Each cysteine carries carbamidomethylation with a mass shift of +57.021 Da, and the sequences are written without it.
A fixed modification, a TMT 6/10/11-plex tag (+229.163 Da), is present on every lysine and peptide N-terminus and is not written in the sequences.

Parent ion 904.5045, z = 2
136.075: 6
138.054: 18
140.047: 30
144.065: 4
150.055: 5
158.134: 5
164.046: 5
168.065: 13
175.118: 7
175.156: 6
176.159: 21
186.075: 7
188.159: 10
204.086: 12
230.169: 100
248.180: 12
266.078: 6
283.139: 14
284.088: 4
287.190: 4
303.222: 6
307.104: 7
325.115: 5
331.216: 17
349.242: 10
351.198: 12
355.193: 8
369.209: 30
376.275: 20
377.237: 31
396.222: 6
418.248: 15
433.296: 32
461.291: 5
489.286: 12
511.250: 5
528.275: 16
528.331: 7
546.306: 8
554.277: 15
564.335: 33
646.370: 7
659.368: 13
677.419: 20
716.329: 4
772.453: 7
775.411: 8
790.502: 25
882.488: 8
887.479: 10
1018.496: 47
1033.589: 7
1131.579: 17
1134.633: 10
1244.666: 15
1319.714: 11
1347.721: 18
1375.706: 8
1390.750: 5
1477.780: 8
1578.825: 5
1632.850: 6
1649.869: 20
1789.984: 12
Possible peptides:
- TSAGQTQDIIMGK	almost certain, 99%
Share of listed intensity explained: 49%; Backbone bonds with an ion: 11 of 12; Protein match: Dynein axonemal heavy chain 7 (NEMVEDRAFT_v1g246369, A7SNG1); Protein positions: 2017-2029; Taxon: Nematostella vectensis
Peak annotations: whole tag at 230.169, a_1 at 303.222, b_1 at 331.216, y_1 at 376.275, b_2 at 418.248, y_2 at 433.296, a_3 at 461.291, b_3 at 489.286, b_4 at 546.306, y_3 at 564.335, y_4 at 677.419, b_6 at 775.411, y_5 at 790.502, b_8 at 1018.496, y_7 at 1033.589, b_9 at 1131.579, y_8 at 1134.633, b_10 at 1244.666, y_10 at 1319.714, b_11 at 1375.706, y_11 at 1390.750, y_12 at 1477.780

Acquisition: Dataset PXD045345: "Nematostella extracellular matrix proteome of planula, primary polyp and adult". The sample was obtained from Nematostella vectensis. Proteolytic enzyme: trypsin. Instrument | Q Exactive.